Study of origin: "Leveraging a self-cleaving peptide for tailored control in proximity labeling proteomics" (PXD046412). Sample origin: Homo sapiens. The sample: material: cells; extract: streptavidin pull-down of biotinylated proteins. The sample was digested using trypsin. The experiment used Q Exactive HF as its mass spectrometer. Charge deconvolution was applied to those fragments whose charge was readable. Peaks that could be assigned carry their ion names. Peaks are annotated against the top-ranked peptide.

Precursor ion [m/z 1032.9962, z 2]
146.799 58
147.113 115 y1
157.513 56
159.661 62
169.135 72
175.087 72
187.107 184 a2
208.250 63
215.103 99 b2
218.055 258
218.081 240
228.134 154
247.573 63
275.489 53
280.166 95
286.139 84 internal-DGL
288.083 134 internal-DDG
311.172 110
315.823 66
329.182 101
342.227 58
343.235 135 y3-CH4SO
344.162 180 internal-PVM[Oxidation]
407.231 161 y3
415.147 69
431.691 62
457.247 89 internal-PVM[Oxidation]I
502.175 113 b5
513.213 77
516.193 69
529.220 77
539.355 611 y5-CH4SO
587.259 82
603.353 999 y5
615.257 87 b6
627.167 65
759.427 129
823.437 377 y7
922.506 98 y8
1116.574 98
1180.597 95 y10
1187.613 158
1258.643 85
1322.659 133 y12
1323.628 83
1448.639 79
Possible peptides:
* DVDDGLQAAEEVGYPVM[Oxidation]IK, probability 99%
PTMs: oxidation on M17
Monoisotopic mass: 2063.9721 Da
Explained intensity: 58%
Cleavages seen: 10 of 18
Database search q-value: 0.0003
Taxon: Homo sapiens
Observed mass: 2063.978 Da
Order not fixed by the main ion series: D1-V2, D3-G5, G13-Y14, P15-V16, M17-I18